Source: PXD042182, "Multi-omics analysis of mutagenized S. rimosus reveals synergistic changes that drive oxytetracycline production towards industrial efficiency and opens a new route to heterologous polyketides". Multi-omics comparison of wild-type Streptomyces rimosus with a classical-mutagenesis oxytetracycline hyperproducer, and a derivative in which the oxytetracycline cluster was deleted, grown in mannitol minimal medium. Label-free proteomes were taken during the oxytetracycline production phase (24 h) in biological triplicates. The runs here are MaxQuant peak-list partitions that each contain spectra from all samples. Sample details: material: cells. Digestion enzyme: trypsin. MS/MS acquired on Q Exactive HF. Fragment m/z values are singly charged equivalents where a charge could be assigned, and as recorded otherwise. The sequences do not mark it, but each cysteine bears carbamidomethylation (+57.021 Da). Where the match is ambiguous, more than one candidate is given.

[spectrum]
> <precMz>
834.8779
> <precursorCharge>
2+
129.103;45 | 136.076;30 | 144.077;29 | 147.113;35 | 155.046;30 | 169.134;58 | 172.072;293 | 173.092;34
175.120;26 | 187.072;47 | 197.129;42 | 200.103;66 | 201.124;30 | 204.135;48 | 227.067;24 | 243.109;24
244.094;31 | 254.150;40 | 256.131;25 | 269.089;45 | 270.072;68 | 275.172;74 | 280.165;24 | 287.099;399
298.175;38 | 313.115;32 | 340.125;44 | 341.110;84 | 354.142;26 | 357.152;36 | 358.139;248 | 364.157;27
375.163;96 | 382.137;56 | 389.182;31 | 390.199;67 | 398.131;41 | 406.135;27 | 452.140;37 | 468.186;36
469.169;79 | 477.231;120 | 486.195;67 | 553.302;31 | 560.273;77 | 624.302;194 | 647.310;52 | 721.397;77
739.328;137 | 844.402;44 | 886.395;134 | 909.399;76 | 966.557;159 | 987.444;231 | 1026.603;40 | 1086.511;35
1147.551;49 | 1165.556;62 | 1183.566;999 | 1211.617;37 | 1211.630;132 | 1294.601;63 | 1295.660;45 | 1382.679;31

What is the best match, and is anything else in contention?
NGDAQPVTFDFSDAGK
Confidence in the match: 99%
Competing matches: n/a

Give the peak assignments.
147.113 [y1], 204.135 [y2], 275.172 [y3], 390.199 [y4], 477.231 [y5], 624.302 [y6], 739.328 [y7], 886.395 [y8], 987.444 [y9], 1086.511 [y10], 1183.566 [y11], 172.072 [b2], 287.099 [b3], 358.139 [b4], 486.195 [b5], 129.103 [y1-18], 1165.556 [y11-18], 1294.601 [y12-17], 647.310 [y12-18^2+], 155.046 [b2-17], 269.089 [b3-18], 270.072 [b3-17], 340.125 [b4-18], 341.110 [b4-17], 468.186 [b5-18], 469.169 [b5-17], 144.077 [a2], 169.134 [int PV-28], 187.072 [int DA], 197.129 [int PV], 200.103 [int AQ], 201.124 [int VT], 244.094 [int GDA], 280.165 [int PVT-18], 298.175 [int PVT], 560.273 [int PVTFD]